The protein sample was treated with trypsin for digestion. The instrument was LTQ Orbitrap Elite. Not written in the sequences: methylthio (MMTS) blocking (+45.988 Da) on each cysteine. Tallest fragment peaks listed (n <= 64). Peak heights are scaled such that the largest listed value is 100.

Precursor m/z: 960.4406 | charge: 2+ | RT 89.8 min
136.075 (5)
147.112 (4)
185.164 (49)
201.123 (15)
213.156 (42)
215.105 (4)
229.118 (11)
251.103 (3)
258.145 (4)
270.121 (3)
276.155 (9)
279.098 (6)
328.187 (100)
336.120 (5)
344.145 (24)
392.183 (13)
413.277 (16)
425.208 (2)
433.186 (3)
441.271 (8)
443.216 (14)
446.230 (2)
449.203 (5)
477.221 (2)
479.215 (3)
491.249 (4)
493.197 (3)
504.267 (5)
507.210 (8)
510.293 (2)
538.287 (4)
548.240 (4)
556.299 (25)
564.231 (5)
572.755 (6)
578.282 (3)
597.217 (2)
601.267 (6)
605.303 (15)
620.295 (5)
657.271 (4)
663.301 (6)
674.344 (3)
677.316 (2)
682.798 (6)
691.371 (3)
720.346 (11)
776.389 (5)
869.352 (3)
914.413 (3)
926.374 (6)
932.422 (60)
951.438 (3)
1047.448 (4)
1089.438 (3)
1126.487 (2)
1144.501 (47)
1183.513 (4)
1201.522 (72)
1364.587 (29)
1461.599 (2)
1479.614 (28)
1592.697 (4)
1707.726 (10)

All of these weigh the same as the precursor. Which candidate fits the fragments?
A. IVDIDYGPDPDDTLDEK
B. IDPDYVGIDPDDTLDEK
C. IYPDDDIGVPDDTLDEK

Select A (IVDIDYGPDPDDTLDEK). Matched b and y ions per candidate: 19 for A, 8 for B and 6 for C.

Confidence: firm, 99%
Fragment ions:
b_3	328.187
y_11	1201.522
y_8	932.422
a_2	185.164
y_10	1144.501
y_12	1364.587
y_13	1479.614
b_5	556.299
int DID	344.145
a_4	413.277
int DI-CO	201.123
int VDID	443.216
int IDY	392.183
int DI	229.118
y_6	720.346
y_15	1707.726
y_2	276.155
int DIDY	507.210
b_4	441.271
y_12++	682.798
y_10++	572.755
y_11++	601.267
int DY	279.098
int IDYG	449.203
y_4	504.267
int DYG	336.120
immonium Y	136.075
b_7	776.389
y_1	147.112
y_11-H2O	1183.513
int PDDTLD	657.271
y_2-H2O	258.145
y_14	1592.697
y_9	1047.448
b_5-H2O	538.287
int VD	215.105
int DY-CO	251.103
y_8-H2O	914.413
p-H2O++	951.438
y_13-H2O	1461.599
y_10-H2O	1126.487